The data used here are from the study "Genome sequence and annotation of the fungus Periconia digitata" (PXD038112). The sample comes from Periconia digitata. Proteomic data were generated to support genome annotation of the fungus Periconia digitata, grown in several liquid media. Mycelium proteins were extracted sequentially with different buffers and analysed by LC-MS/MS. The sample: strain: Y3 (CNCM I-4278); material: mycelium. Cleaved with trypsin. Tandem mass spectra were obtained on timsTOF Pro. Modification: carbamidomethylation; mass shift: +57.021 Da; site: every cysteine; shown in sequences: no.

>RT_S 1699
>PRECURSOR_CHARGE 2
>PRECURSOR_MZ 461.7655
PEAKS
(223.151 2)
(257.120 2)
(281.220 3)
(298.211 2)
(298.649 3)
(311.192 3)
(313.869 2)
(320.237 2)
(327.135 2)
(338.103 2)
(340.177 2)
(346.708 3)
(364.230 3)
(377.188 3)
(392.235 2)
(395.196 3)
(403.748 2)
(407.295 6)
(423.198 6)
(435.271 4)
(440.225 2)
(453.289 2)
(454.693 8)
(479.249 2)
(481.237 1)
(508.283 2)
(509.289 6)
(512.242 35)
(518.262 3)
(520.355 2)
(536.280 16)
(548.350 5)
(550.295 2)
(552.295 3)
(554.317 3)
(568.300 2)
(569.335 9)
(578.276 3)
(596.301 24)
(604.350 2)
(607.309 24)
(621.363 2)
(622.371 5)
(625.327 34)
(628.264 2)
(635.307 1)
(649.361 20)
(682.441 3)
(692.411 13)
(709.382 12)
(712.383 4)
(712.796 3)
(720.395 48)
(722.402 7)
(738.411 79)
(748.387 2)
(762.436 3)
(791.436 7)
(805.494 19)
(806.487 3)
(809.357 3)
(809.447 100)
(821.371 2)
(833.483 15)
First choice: LALIHDGLA
Probability: 0.99
PTMs: none
Calculated mass: 921.5284 Da
Intensity explained: 60%
Backbone bonds with an ion: 7 of 8
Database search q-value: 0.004
Protein: 40S ribosomal protein S12 (PDIGIT_LOCUS6139, A0A9W4UF03)
Position in protein: 41-49
Observed mass: 921.516 Da
Cleavage: one end was not made by the enzyme
Order not fixed by the main ion series: D6-G7
Assigned peaks:
b3: 298.211
int(LIH): 364.230
int(IHDG): 423.198
int(ALIH): 435.271
y5: 512.242
a5: 520.355
b5: 548.350
y6: 625.327
b7: 720.395
y7: 738.411
y8-H2O: 791.436
a8: 805.494
y8: 809.447
b8: 833.483